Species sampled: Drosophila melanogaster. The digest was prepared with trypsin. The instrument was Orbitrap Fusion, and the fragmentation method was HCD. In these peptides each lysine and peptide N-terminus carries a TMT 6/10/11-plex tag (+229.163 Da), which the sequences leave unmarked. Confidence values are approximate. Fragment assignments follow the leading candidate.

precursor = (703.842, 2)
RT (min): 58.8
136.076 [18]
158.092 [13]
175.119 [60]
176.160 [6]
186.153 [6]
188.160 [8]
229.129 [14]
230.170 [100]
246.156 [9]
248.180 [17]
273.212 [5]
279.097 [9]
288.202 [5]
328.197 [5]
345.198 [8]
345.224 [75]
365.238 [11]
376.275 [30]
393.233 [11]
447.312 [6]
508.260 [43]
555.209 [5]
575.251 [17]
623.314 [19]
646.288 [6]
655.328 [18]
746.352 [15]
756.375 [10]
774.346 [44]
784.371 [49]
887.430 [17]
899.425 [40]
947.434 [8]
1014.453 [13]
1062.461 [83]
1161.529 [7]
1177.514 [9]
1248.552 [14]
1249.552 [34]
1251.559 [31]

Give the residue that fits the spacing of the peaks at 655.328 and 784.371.
That is a gap of 129.043, so it matches glutamate (E) (residue mass 129.043).

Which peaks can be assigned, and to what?
immonium Y = 136.076; y1-NH3+ = 158.092; y1+ = 175.119; y2-NH3+ = 229.129; tag ion = 230.170; y2+ = 246.156; int YD = 279.097; y3-NH3+ = 328.197; y3+ = 345.224; a1+ = 365.238; b1+ = 393.233; b2+ = 508.260; int DFEY = 555.209; y5+ = 623.314; b3+ = 655.328; a4+ = 756.375; b4+ = 784.371; y7+ = 899.425; b5+ = 947.434; y8+ = 1014.453; b6+ = 1062.461; b7+ = 1161.529

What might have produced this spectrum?
YDFEYDVAR [confident]

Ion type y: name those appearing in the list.
y1, y2, y3, y5, y7 and y8.

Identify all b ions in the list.
b1, b2, b3, b4, b5, b6 and b7.